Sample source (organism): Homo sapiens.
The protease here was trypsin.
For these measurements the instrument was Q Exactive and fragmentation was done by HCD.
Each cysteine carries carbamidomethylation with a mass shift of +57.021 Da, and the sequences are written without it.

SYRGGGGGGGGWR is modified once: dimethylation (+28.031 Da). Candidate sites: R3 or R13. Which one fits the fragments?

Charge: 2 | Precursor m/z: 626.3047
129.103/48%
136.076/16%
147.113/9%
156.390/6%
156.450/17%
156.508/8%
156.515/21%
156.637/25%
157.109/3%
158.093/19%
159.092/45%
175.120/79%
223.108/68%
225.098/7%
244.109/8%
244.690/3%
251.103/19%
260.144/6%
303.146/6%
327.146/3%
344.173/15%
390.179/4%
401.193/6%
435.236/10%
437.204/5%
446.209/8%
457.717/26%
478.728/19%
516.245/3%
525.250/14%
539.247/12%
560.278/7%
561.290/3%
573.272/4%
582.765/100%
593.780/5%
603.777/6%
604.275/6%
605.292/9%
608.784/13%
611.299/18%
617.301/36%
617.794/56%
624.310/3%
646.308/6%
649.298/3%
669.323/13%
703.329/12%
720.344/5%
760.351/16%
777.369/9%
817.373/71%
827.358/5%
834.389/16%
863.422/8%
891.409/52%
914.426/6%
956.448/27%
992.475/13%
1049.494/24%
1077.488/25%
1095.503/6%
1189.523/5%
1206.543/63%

The peptide is SYR[+28.0313]GGGGGGGGWR; the site is R3. The modification must be on R3, not on R13, to fit y1+ at 175.120, y10+ at 817.373 and b11+ at 891.409.

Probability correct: 0.85
Assignments: 175.120 y1+ | 646.308 y7+ | 703.329 y8+ | 760.351 y9+ | 817.373 y10+ | 251.103 b2+ | 435.236 b3+ | 720.344 b8+ | 777.369 b9+ | 834.389 b10+ | 891.409 b11+ | 446.209 b11++ | 1077.488 b12+ | 539.247 b12++ | 157.109 y1-H2O+ | 158.093 y1-NH3+ | 344.173 y2-NH3+ | 401.193 y3-NH3+ | 437.204 b11-H2O++ | 223.108 a2+ | 1049.494 a12+ | 617.301 p-H2O++ | 617.794 p-NH3++ | 244.109 internal-GW | 136.076 immonium Y | 159.092 immonium W